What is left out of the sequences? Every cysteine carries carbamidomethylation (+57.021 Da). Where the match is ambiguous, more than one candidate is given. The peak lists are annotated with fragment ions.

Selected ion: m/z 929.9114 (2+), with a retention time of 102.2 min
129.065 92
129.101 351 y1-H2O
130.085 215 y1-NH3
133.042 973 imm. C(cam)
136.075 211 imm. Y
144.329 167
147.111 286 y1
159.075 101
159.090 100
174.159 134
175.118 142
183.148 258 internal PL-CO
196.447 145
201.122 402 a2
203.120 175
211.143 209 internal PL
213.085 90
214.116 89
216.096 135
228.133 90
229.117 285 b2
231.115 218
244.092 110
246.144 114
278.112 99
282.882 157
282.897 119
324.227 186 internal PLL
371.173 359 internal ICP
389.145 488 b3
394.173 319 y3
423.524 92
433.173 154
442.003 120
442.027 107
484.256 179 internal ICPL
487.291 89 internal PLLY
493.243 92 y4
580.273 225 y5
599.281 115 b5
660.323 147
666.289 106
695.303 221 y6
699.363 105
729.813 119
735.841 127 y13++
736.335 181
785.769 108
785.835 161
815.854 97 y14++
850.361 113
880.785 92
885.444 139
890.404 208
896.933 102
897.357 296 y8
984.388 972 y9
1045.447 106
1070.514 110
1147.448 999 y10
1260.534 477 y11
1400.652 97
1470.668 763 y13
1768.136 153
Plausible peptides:
* DICPLLYSSDDSVCSK (confidence 99%)
Calculated mass: 1857.8125 Da | Precursor mass error: -2.3 ppm | Matched intensity: 66% | Cleavages seen: 11 of 15 | Species: Sparus aurata | Observed mass: 1857.808 Da

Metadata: Derived from Sparus aurata. Recorded for this sample: material: skin mucus; treatment: hypoxia. The digestion used trypsin. Which instrument? Q Exactive.